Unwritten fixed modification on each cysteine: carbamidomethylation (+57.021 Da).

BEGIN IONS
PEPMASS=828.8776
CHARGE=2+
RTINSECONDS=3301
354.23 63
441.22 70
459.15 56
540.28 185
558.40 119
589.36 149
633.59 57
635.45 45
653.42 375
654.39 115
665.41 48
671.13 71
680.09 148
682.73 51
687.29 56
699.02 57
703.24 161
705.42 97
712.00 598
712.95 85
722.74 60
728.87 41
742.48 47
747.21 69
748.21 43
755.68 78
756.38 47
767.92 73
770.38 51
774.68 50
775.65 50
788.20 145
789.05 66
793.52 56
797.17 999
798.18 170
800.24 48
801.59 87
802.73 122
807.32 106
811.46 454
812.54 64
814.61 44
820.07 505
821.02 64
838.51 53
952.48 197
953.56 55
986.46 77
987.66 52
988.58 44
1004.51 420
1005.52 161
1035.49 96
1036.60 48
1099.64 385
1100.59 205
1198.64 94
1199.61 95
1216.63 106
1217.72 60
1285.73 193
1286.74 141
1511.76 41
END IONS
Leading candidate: FSHSVFNGQPDFM(ox)K - 99%
Mods: oxidation on M13
Chemical formula: C75H105N19O22S
Theoretical neutral mass: 1655.7402 Da
Bonds covered: 8 of 13
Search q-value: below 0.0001
Protein's organism: Staphylococcus aureus
Observed mass: 1655.741 Da
Stretches of unproven order: F1-S2, G8-Q9, P10-D11, F12-K14
Annotated peaks:
354.23  b3-18
459.15  b4
540.28  b5-18
558.40  b5
635.45  y5-18
653.42  y5
654.39  y5 M+1
687.29  b6-18
705.42  b6
712.00  y12^2
801.59  b7-18
820.07  precursor-18^2
838.51  y7
952.48  y8
953.56  y8 M+1
986.46  b9-18
1004.51  b9
1005.52  b9 M+1
1099.64  y9
1100.59  y9 M+1
1198.64  y10
1199.61  b11-17
1216.63  b11
1217.72  b11 M+1
1285.73  y11
1286.74  y11 M+1

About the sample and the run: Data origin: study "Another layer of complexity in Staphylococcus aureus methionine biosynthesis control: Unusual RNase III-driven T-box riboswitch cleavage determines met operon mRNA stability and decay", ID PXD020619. Sample species: Staphylococcus aureus subsp. aureus str. Newman. Peptides were produced with trypsin as the protease. Tandem mass spectra were obtained by CID. MS2 resolution: low (0.5 m/z tolerance).